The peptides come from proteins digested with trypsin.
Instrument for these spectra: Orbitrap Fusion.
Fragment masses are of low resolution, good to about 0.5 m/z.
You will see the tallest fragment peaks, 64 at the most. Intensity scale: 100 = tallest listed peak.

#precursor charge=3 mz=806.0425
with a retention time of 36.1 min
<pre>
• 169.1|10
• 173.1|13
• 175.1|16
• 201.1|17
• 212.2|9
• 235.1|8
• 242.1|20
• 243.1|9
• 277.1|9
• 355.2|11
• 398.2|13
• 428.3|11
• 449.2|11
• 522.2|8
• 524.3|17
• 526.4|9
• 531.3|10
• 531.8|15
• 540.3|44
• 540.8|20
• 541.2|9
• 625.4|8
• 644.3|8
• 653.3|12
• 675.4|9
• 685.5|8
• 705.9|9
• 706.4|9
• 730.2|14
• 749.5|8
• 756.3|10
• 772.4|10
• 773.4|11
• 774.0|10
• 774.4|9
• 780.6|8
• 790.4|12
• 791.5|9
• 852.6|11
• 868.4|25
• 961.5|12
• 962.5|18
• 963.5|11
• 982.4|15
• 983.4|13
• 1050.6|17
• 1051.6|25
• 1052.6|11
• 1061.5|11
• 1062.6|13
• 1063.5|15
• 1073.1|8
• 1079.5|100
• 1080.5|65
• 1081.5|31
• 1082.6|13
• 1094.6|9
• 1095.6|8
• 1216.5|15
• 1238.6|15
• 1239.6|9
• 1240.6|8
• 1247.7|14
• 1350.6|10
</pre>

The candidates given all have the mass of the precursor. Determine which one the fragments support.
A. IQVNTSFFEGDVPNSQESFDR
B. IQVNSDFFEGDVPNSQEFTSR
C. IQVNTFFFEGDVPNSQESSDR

Answer: A

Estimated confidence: almost certain, 99%
Identified fragments: 1079.5 y9, 1080.5 y9 isotope, 540.3 y9^2+, 868.4 y7, 242.1 b2, 524.3 y4, 175.1 y1, 1238.6 b11, 982.4 y8, 790.4 b7, 653.3 y5, 1061.5 y9-18, 773.4 b7-17, 772.4 b7-18, 1350.6 y12, 1239.6 b11 isotope, 625.4 b6-18